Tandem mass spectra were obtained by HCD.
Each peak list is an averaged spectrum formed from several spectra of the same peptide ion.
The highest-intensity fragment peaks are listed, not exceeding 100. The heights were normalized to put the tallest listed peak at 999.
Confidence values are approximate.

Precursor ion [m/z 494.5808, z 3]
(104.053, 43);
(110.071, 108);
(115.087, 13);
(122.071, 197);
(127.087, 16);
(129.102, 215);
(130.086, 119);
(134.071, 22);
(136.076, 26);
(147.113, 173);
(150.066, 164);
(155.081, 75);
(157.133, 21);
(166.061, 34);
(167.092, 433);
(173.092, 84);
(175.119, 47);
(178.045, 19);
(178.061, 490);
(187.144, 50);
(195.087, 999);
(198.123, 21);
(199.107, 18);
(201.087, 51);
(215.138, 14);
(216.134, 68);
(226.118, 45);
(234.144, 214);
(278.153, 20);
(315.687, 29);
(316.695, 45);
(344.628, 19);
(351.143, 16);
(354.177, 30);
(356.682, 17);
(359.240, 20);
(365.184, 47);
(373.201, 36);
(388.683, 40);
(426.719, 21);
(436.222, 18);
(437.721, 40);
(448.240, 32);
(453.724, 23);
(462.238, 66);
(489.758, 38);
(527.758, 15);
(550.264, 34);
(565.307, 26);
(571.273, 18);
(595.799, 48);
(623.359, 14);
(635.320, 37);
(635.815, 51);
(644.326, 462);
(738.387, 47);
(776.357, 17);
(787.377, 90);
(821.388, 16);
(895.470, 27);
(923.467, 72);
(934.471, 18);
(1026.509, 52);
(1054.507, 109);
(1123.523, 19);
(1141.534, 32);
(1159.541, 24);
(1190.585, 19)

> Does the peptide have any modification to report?
Nope.

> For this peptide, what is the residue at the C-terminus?
Lysine, i.e. K.

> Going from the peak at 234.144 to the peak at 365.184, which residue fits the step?
Spacing 131.040 -> methionine (M), residue mass 131.040.

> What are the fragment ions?
195.087 = b2, 644.326 = y12(2+), 167.092 = a2, 129.102 = y1-H2O, 234.144 = y2, 147.113 = y1, 130.086 = y1-NH3, 110.071 = Imm-H, 155.081 = PG internal, 216.134 = y2-H2O, 635.815 = y12-NH3(2+), 595.799 = y11(2+), 365.184 = y3, 226.118 = PGA internal, 104.053 = Imm-M, 635.320 = y12-H2O(2+), 550.264 = y5, 354.177 = PGAQ internal, 1190.585 = y11, 436.222 = y4, 934.471 = y8, 821.388 = y7, 127.087 = PG-CO internal, 623.359 = PGAQIR internal

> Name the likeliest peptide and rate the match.
GHPGAQIRDNAMSK
ID confidence: 99%
Runners-up: none found